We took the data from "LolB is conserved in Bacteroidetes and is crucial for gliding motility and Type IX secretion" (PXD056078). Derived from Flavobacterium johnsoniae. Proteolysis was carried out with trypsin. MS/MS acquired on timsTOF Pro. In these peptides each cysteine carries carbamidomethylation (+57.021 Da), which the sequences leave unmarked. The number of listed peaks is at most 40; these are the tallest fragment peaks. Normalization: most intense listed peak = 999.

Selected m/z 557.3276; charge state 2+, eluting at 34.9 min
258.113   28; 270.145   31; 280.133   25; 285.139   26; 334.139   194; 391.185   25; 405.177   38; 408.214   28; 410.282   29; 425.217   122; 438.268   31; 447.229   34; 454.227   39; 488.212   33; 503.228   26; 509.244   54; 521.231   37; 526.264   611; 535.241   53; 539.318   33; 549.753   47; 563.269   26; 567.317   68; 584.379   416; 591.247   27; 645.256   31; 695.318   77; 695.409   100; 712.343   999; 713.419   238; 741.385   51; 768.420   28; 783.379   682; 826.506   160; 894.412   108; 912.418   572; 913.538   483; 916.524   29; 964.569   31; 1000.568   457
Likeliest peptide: ISSIEPNLLK (prob. 0.99)
Monoisotopic mass: 1112.6441 Da
Mass error: -3.1 ppm
Explained intensity: 32%
Bond coverage: 6 of 9
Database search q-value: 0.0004
Neutral mass: 1112.641 Da
Residues whose order the peaks leave open: P6-N7, L8-K10
Fragment assignments: 584.379 is y5, 713.419 is y6, 826.506 is y7, 913.538 is y8, 1000.568 is y9, 741.385 is b7, 695.409 is y6-H2O, 270.145 is b3-H2O